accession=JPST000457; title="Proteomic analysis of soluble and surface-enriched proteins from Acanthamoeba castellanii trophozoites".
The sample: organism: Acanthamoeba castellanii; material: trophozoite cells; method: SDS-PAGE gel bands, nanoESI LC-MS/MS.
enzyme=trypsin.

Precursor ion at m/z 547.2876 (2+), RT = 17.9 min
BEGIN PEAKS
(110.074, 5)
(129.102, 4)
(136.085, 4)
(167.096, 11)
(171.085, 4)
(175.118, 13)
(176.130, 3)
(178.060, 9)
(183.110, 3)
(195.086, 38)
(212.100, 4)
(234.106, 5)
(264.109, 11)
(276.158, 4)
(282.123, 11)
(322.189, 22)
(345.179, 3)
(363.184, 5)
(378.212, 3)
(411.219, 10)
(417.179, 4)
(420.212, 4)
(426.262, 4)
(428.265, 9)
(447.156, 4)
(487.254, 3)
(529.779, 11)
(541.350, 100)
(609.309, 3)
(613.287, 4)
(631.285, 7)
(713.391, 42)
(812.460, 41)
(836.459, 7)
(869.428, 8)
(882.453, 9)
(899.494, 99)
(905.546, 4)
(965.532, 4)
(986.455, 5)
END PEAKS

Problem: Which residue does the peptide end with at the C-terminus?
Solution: R = arginine.

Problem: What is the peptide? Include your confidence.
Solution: GHSVGDIPGVR
Conf.: 0.99

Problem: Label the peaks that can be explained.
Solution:
y1 175.118
y4 428.265
y5 541.350
y7 713.391
y8 812.460
y9 899.494
b2 195.086
b3 282.123
y9-NH3 882.453
b3-H2O 264.109
b4-H2O 363.184
a2 167.096
H immonium 110.074